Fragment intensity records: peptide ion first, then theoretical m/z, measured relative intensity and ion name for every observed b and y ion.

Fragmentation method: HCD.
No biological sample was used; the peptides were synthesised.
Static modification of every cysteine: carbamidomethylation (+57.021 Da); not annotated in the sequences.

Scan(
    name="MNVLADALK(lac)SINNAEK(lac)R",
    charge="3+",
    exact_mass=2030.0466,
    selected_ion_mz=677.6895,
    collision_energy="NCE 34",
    mass=np.array([175.119, 246.091, 288.161, 345.159, 375.235, 402.204, 458.243, 504.278, 514.776, 529.280, 558.292, 575.315, 602.320, 644.307, 689.358, 715.344, 803.401, 828.428, 916.485, 1003.517, 1028.544, 1115.577, 1203.633, 1316.717, 1387.754, 1502.781, 1573.818]),
    i=np.array([0.21, 0.72, 0.06, 0.40, 0.26, 0.02, 0.05, 0.21, 0.01, 0.06, 0.01, 0.24, 0.02, 0.08, 0.33, 0.16, 1.00, 0.12, 0.34, 0.96, 0.02, 0.01, 0.27, 0.05, 0.02, 0.02, 0.01]),
    ann=["y1", "b2", "y4++", "b3", "y2", "y6++", "b4", "y3", "b9++", "b5", "b10++", "y4", "y9++", "b6", "y5", "b7", "y6", "b8", "y7", "y8", "b9", "b10", "y9", "y10", "y11", "y12", "y13"]
)

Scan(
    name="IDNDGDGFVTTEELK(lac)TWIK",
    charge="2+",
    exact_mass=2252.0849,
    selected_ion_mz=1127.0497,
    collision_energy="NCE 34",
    mass=np.array([147.113, 229.118, 260.197, 343.161, 446.276, 458.188, 547.324, 747.440, 860.524, 989.567, 1118.609, 1219.657, 1320.705, 1419.773]),
    i=np.array([0.59, 0.72, 0.57, 0.16, 0.63, 0.14, 1.00, 0.61, 0.22, 0.29, 0.22, 0.48, 0.88, 0.35]),
    ann=["y1", "b2", "y2", "b3", "y3", "b4", "y4", "y5", "y6", "y7", "y8", "y9", "y10", "y11"]
)

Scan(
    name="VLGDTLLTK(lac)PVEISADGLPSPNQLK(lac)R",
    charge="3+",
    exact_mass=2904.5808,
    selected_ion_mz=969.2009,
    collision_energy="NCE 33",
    mass=np.array([175.119, 213.160, 270.181, 375.235, 414.240, 457.756, 486.256, 488.319, 506.283, 599.340, 616.378, 712.424, 730.421, 813.472, 827.473, 914.505, 948.022, 1011.558, 1013.588, 1124.642, 1145.612, 1181.664, 1296.691, 1338.751, 1367.728, 1454.760]),
    i=np.array([0.11, 0.03, 0.02, 0.02, 0.13, 0.02, 0.01, 0.01, 0.12, 0.04, 0.03, 0.03, 0.02, 0.02, 0.15, 0.05, 0.18, 1.00, 0.11, 0.02, 0.02, 0.07, 0.03, 0.02, 0.02, 0.03]),
    ann=["y1", "b2", "b3", "y2", "y6++", "y7++", "b5", "y3", "y8++", "b6", "y4", "b7", "y5", "b8", "y6", "y7", "b18++", "y8", "b9", "y9", "b22++", "y10", "y11", "b12", "y12", "y13"]
)

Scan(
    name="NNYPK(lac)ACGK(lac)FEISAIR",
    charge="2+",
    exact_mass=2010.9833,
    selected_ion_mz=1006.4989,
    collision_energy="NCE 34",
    mass=np.array([175.119, 229.093, 288.203, 359.240, 392.156, 446.272, 489.209, 559.356, 688.399, 835.467, 1035.583, 1092.605]),
    i=np.array([0.26, 1.00, 0.11, 0.08, 0.38, 0.24, 0.02, 0.22, 0.14, 0.33, 0.10, 0.41]),
    ann=["y1", "b2", "y2", "y3", "b3", "y4", "b4", "y5", "y6", "y7", "y8", "y9"]
)

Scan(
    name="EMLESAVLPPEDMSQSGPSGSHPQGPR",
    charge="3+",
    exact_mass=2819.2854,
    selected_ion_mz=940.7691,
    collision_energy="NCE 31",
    mass=np.array([175.119, 261.090, 272.172, 329.193, 346.185, 374.174, 418.212, 503.217, 538.765, 554.305, 661.286, 691.363, 760.355, 778.395, 812.860, 873.439, 925.908, 970.491, 974.434, 1019.502, 1030.976, 1076.523, 1080.511, 1116.029, 1159.545, 1163.555, 1224.066, 1280.608, 1291.614, 1378.646, 1442.654, 1509.686, 1624.713, 1753.756, 1850.809, 1947.861]),
    i=np.array([0.05, 0.12, 0.03, 0.03, 0.01, 0.06, 0.01, 0.03, 0.02, 0.16, 0.07, 0.02, 0.06, 0.03, 0.01, 0.02, 0.12, 0.01, 1.00, 0.03, 0.09, 0.08, 0.03, 0.01, 0.01, 0.04, 0.01, 0.03, 0.01, 0.01, 0.01, 0.02, 0.01, 0.01, 0.02, 0.03]),
    ann=["y1", "b2", "y2", "y3", "y6++", "b3", "y8++", "b4", "y11++", "y5", "b6", "y6", "b7", "y7", "y16++", "b8", "y18++", "b9", "y19++", "y10", "y20++", "y11", "y21++", "y22++", "y23++", "y12", "y24++", "y25++", "y13", "y14", "b13", "y15", "y16", "y17", "y18", "y19"]
)

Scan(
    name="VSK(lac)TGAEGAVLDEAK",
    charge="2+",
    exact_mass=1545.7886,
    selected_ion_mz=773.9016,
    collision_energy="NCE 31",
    mass=np.array([147.113, 187.108, 218.150, 347.193, 387.224, 437.219, 462.219, 488.271, 545.293, 575.304, 580.793, 616.330, 665.330, 674.372, 680.851, 724.367, 745.409, 802.394, 802.430, 873.431, 931.473, 972.500, 1002.510, 1059.532, 1085.584, 1160.579, 1360.695, 1447.728]),
    i=np.array([0.29, 0.10, 0.28, 0.18, 0.22, 0.03, 0.27, 0.16, 0.02, 0.41, 0.06, 0.03, 0.01, 0.22, 0.13, 0.04, 0.13, 0.01, 0.56, 0.02, 0.45, 0.01, 0.16, 1.00, 0.01, 0.89, 0.07, 0.01]),
    ann=["y1", "b2", "y2", "y3", "b3", "b9++", "y4", "b4", "b5", "y5", "y12++", "b6", "b13++", "y6", "y13++", "y14++", "y7", "b8", "y8", "b9", "y9", "b10", "y10", "y11", "b11", "y12", "y13", "y14"]
)

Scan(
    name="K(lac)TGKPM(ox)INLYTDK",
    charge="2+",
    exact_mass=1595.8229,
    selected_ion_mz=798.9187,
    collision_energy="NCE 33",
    mass=np.array([147.113, 262.140, 302.171, 359.193, 363.187, 422.733, 487.287, 526.251, 536.297, 555.779, 639.335, 753.378, 866.462, 958.503, 1110.550]),
    i=np.array([0.77, 0.83, 1.00, 0.33, 0.85, 0.10, 0.31, 0.53, 0.16, 0.12, 0.16, 0.13, 0.12, 0.16, 0.43]),
    ann=["y1", "y2", "b2", "b3", "y3", "b7++", "b4", "y4", "b9++", "y9++", "y5", "y6", "y7", "b8", "y9"]
)

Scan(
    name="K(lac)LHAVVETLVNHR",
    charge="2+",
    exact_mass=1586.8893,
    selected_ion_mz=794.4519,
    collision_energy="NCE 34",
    mass=np.array([175.119, 312.178, 314.207, 426.221, 451.266, 522.303, 525.289, 621.372, 637.852, 694.394, 720.440, 739.421, 868.464, 950.531, 967.532, 1066.600, 1137.637, 1274.696]),
    i=np.array([0.46, 0.08, 0.10, 0.11, 0.62, 0.33, 0.11, 0.28, 0.50, 0.07, 0.09, 0.25, 0.35, 0.07, 0.83, 0.98, 1.00, 0.36]),
    ann=["y1", "y2", "b2", "y3", "b3", "b4", "y4", "b5", "y11++", "y12++", "b6", "y6", "y7", "b8", "y8", "y9", "y10", "y11"]
)

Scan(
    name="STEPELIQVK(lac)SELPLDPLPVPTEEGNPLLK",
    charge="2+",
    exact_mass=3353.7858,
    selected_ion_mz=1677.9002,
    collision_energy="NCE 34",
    mass=np.array([470.334, 544.225, 641.398, 657.309, 770.393, 770.441, 898.452, 899.483, 997.520, 1079.586, 1097.584, 1179.644, 1197.636, 1293.705, 1503.842, 1618.869, 1829.005]),
    i=np.array([0.26, 0.10, 0.18, 0.22, 0.13, 0.07, 0.14, 0.07, 0.17, 0.08, 1.00, 0.07, 0.11, 0.48, 0.69, 0.06, 0.21]),
    ann=["y4", "b5", "y6", "b6", "b7", "y7", "b8", "y8", "b9", "y20++", "y10", "y21++", "b10", "y12", "y14", "y15", "y17"]
)

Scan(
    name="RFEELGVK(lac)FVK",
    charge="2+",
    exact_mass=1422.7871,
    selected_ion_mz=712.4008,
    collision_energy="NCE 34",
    mass=np.array([147.113, 246.181, 338.177, 393.250, 433.219, 516.280, 562.262, 589.814, 593.366, 675.346, 732.367, 749.456, 831.436, 1031.552, 1178.620, 1277.689]),
    i=np.array([0.78, 0.43, 0.09, 0.25, 0.08, 0.18, 0.14, 0.03, 0.13, 0.07, 0.21, 0.07, 0.97, 1.00, 0.71, 0.25]),
    ann=["y1", "y2", "b5++", "y3", "b3", "b8++", "b4", "b9++", "y4", "b5", "b6", "y6", "b7", "b8", "b9", "b10"]
)